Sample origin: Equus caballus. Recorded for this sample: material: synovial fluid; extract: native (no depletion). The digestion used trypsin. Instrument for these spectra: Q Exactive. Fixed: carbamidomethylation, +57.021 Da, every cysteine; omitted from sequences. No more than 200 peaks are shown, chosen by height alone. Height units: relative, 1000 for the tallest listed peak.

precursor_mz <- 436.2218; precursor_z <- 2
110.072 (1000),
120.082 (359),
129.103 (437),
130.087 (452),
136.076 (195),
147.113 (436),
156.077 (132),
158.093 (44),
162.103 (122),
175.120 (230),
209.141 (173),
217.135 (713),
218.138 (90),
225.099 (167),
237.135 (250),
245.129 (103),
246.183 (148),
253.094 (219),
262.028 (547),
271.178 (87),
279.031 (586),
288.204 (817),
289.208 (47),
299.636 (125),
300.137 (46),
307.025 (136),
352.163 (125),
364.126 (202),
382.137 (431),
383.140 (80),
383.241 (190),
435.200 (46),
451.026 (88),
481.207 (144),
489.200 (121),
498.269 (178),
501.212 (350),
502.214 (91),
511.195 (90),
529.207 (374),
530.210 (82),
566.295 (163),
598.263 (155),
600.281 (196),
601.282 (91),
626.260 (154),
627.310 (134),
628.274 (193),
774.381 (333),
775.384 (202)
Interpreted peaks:
| m/z | ion |
|---|---|
| 110.072 | imm H |
| 217.135 | a_2 |
| 130.087 | y_1-NH3 |
| 129.103 | y_1-H2O |
| 147.113 | y_1 |
| 382.137 | int EDH |
| 529.207 | int FEDH |
| 120.082 | imm F |
| 774.381 | y_6 |
| 775.384 | y_6 isotope |
| 364.126 | int EDH-H2O |
| 383.241 | y_3 |
| 498.269 | y_4 |
| 598.263 | a_5 |
| 626.260 | b_5 |
| 246.183 | y_2 |
| 481.207 | int EDHV |
| 627.310 | y_5 |
| 352.163 | int DHV |
| 489.200 | b_4 |
| 245.129 | b_2 |
| 218.138 | a_2 isotope |
| 530.210 | int FEDH isotope |
| 383.140 | int EDH isotope |
Proposed peptide: PFEDHVK
Estimated probability: 99%
Chemical formula: C40H58N10O12; Theoretical neutral mass: 870.4236 Da; Precursor mass error: +6.3 ppm; Share of listed intensity explained: 56%; Bonds covered: 6 of 6; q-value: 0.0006; Residues the ladder does not order: none